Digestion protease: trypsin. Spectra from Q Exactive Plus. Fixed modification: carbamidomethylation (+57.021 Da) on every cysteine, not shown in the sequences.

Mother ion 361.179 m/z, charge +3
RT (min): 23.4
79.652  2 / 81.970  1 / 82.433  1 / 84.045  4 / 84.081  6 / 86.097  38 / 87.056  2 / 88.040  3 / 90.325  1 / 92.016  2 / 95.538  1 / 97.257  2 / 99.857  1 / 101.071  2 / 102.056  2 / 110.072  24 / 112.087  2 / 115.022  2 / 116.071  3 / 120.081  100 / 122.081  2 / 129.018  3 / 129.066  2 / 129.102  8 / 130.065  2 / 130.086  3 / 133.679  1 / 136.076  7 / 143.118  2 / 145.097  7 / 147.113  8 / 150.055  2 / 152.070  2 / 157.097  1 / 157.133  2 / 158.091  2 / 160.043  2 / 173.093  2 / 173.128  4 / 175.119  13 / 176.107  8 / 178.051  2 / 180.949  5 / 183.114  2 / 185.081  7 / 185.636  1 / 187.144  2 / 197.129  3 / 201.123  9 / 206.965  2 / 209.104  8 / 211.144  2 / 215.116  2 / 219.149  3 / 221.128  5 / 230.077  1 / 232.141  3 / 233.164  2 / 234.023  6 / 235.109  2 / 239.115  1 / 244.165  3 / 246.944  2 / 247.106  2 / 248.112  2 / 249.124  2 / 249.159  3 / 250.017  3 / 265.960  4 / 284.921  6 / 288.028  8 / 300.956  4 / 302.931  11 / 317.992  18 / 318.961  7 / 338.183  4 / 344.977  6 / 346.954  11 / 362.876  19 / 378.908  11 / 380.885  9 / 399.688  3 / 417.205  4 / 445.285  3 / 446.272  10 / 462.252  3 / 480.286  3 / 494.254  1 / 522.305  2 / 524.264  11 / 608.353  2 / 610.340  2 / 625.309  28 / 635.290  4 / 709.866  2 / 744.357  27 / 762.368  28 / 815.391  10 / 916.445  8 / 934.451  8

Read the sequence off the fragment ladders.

Precursor m/z 361.179, charge 3+, neutral mass 1080.515 Da.

The y series is read from the C-terminus and starts from water plus a proton (19.018):
y1 175.119: +156.101 = R
y2 338.183: +163.064 = Y
y3 524.264: +186.081 = W
y4 625.309: +101.045 = T
y5 762.368: +137.059 = H
y7 934.451: +172.083 = tentatively A + T, order unknown
Difference between MH+ and the last y ion: 147.07 = F

b fragments, read from the N-terminus, starting with one proton (1.007):
b2 249.124: +248.117 = tentatively F + T, order unknown
b ion 744.357: +495.233 = an unresolved gap
Gap from the last b ion to MH+ - H2O: 319.15 = tentatively R + Y, order unknown

From b 249.124, y 934.451 and the neutral mass: 101.05 = T
From b 249.124, y 762.368 and the neutral mass: 71.04 = A

Match = FTAHTWYR, mass (calc.) = 1080.514 Da.

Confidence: high, 99%
Peak labels: 110.072: immonium H, 112.087: immonium R-NH3, 120.081: immonium F, 136.076: immonium Y, 145.097: internal TA-CO, 158.091: y1-NH3+, 173.093: internal TA, 175.119: y1+, 209.104: internal AH, 221.128: a2+, 239.115: internal HT, 249.124: b2+, 338.183: y2+, 417.205: y6++, 524.264: y3+, 625.309: y4+, 744.357: b6+, 762.368: y5+, 815.391: y6-H2O+, 916.445: y7-H2O+, 934.451: y7+